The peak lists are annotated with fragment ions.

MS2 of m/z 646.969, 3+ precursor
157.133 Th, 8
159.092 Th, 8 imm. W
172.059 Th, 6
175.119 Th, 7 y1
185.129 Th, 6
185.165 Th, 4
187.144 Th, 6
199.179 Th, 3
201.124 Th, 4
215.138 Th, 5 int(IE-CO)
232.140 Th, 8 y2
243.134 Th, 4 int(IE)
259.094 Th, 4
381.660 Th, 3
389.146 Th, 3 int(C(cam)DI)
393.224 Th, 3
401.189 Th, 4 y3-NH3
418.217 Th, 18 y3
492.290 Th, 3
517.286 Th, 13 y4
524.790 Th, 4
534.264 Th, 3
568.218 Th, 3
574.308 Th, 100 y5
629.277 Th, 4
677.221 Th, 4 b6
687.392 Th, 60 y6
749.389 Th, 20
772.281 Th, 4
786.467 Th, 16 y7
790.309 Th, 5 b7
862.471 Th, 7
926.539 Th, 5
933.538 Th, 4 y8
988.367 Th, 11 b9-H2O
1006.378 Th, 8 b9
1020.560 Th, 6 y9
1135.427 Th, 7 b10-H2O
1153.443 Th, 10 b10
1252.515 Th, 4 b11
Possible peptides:
* GTNEC(cam)DIESFVLGVWGR (99%)
PTMs: carbamidomethylation on C5
Chemical formula: C84H127N23O28S
Calculated mass: 1937.8942 Da
Intensity explained: 75%
Cleavages seen: 11 of 16
Protein match: Tubulointerstitial nephritis antigen-like (Tinagl1, G3H1W4)
Location: 441-457
Stretches of unproven order: G1-D6

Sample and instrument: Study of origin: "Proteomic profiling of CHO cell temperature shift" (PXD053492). Biological source: Cricetulus griseus. enzyme=trypsin. Instrument: Orbitrap Eclipse, HCD.